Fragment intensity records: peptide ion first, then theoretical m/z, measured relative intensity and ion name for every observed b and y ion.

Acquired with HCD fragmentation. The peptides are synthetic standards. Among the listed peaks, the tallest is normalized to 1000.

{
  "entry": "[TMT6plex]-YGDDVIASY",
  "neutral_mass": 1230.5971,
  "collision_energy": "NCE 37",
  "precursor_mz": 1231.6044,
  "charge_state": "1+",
  "Mz": [680.309,779.377,565.282,892.461,393.234,450.255,963.498],
  "int": [1000,210,180,90,70,30,30],
  "ann": ["b4","b5","b3","b6","b1","b2","b7"]
}

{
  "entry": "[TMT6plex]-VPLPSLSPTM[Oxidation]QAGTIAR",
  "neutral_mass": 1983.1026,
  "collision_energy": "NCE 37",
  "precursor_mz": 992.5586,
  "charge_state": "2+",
  "Mz": [329.239,539.375,426.291,175.119,923.576,716.405,1061.541,517.309,588.346,836.544,359.240,1148.573,1445.742,1655.879,246.156,531.274,723.460,432.224],
  "int": [1000,230,120,90,60,50,50,40,40,40,30,30,30,30,20,20,20,10],
  "ann": ["b1","b3","b2","y1","b7","y7","y10","y5","y6","b6","y3","y11","y14","y16","y2","y10 2+","b5","y8 2+"]
}

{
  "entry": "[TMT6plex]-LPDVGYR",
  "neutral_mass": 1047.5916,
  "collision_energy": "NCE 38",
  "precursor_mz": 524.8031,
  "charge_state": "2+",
  "Mz": [494.272,555.334,343.254,175.119,706.352,711.424,654.402,874.487,395.204,338.182,353.680,609.299,440.307],
  "int": [1000,660,460,340,320,180,60,50,30,20,20,20,10],
  "ann": ["y4","b3","b1","y1","y6","b5","b4","b6","y3","y2","y6 2+","y5","b2"]
}

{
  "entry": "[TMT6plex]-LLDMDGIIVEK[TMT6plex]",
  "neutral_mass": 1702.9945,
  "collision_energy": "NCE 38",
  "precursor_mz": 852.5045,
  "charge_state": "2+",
  "Mz": [571.365,343.254,817.433,376.276,887.576,505.318,604.387,987.538,874.454,717.471,456.338,1100.622,1133.644,1199.691,1248.671,702.406,1002.603,1361.755,1328.733,830.555],
  "int": [1000,730,650,640,510,470,460,410,390,360,320,270,200,140,130,120,120,100,60,30],
  "ann": ["b3","b1","b5","y1","y6","y2","y3","b7","b6","y4","b2","b8","y8","b9","y9","b4","y7","y10","b10","y5"]
}

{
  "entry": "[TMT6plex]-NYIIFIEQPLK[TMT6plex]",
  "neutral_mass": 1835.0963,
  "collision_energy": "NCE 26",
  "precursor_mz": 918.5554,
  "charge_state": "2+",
  "Mz": [586.413,620.361,733.445,1103.666,880.513,843.514,1216.750,1250.698,376.276,507.276,993.597,1122.640,956.598,714.471,344.213,1329.834,1460.835,1492.898,489.360,1347.751],
  "int": [1000,790,740,720,570,530,530,510,460,450,440,430,380,360,230,220,130,110,30,20],
  "ann": ["y3","b3","b4","y7","b5","y5","y8","b8","y1","b2","b6","b7","y6","y4","b1","y9","b10","y10","y2","b9"]
}

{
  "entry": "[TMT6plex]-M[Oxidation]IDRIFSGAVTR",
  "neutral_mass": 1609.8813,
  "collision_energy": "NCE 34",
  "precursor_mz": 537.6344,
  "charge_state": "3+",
  "Mz": [503.793,175.119,590.326,503.294,737.394,618.834,617.849,381.212,850.478,668.368,605.317,718.892,490.290,561.307,511.289,583.315,446.272,369.201,375.235,377.206,276.167],
  "int": [1000,510,380,300,280,210,180,160,160,140,110,90,70,70,60,60,50,40,40,40,30],
  "ann": ["y9 2+","y1","y6","y5","y7","b9 2+","y11 2+","b4 2+","y8","b10 2+","b3","b11 2+","b2","y10 2+","b6 2+","b8 2+","y4","y7 2+","y3","b1","y2"]
}

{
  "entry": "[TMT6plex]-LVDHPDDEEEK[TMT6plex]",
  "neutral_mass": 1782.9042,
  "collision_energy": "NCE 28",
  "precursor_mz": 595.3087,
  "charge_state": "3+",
  "Mz": [545.759,694.409,557.350,511.261,453.748,575.783,505.318,634.361,640.304,347.708,376.276,763.404,878.430,704.825,993.457,614.288,1090.510,343.254,442.323],
  "int": [1000,460,270,240,220,190,170,150,140,120,120,90,90,60,50,40,30,20,20],
  "ann": ["y7 2+","b4","b3","b7 2+","b6 2+","b8 2+","y2","y3","b9 2+","b4 2+","y1","y4","y5","b10 2+","y6","y8 2+","y7","b1","b2"]
}

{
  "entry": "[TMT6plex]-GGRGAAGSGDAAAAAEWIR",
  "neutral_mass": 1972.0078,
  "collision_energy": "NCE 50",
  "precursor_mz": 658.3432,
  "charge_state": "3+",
  "Mz": [508.260,175.119,579.297,543.778,614.815,1015.512,474.282,288.203,745.399,816.436,958.510,250.661,344.213,674.362,287.192,603.325,650.334,887.473,450.746,1086.549,279.172,422.235,900.485,1157.586,314.690,378.719,628.373,756.431,1073.537,1274.612],
  "int": [1000,470,410,380,160,150,130,70,70,70,70,60,60,60,40,40,40,40,30,30,20,20,20,20,10,10,10,10,10,10],
  "ann": ["b10 2+","y1","b12 2+","b11 2+","b13 2+","b10","y3","y2","y6","y7","y9","b3 2+","b2","y5","b1","y4","b14 2+","y8","b9 2+","b11","b4 2+","b8 2+","b9","b12","b5 2+","b7 2+","b5","b7","y10","y13"]
}